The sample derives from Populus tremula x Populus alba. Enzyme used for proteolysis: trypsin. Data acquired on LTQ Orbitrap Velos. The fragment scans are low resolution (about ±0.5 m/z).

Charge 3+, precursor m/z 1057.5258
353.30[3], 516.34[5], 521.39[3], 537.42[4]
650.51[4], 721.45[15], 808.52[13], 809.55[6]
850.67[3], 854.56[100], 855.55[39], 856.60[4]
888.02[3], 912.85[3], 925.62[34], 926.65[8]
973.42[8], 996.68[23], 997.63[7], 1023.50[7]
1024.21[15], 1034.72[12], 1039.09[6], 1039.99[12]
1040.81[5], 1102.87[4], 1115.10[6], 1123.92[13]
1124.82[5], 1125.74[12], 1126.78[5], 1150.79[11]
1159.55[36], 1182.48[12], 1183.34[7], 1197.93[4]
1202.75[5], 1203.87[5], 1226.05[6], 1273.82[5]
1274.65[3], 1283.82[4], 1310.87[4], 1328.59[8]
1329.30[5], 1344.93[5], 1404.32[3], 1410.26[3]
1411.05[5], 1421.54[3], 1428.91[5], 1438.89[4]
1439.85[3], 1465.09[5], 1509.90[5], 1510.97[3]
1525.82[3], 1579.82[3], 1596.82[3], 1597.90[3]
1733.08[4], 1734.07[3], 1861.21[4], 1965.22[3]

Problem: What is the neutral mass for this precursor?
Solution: Using (m/z − 1.00728) × 3, the mass is 3169.556 Da.

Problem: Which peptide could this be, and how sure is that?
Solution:
#1 ALPAPAEASPEPAAADSSVQNAEAAPQINSAPK, probability 0.99

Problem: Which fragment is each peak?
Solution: [(516.34, "y(5)"), (854.56, "y(8)"), (925.62, "y(9)"), (996.68, "y(10)"), (1125.74, "y(11)"), (1310.87, "y(13)"), (1438.89, "y(14)"), (1182.48, "y(24)(2+)"), (353.30, "b(4)"), (521.39, "b(6)"), (650.51, "b(7)"), (721.45, "b(8)"), (808.52, "b(9)"), (1034.72, "b(11)"), (1202.75, "b(13)"), (1273.82, "b(14)"), (1733.08, "b(19)"), (1023.50, "b(22)(2+)"), (1123.92, "b(24)(2+)"), (1159.55, "b(25)(2+)"), (1328.59, "b(28)(2+)"), (1428.91, "b(30)(2+)"), (809.55, "b(9)+i"), (855.55, "y(8)+i"), (926.65, "y(9)+i"), (997.63, "y(10)+i"), (1126.78, "y(11)+i"), (1203.87, "b(13)+i"), (1274.65, "b(14)+i"), (1439.85, "y(14)+i"), (1734.07, "b(19)+i")]

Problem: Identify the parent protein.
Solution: Rhodanese domain-containing protein (POPTR_014G096500, B9I8W2, Populus trichocarpa), residues 367 to 399 (other genes whose proteins hold it: 2).

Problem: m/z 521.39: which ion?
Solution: It is b(6) at m/z 521.39: the first 6 residues (ALPAPA), charge 1+.

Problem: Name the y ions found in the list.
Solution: y5, y8, y9, y10, y11, y13, y14 and y24.

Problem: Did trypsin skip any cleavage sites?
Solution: Zero.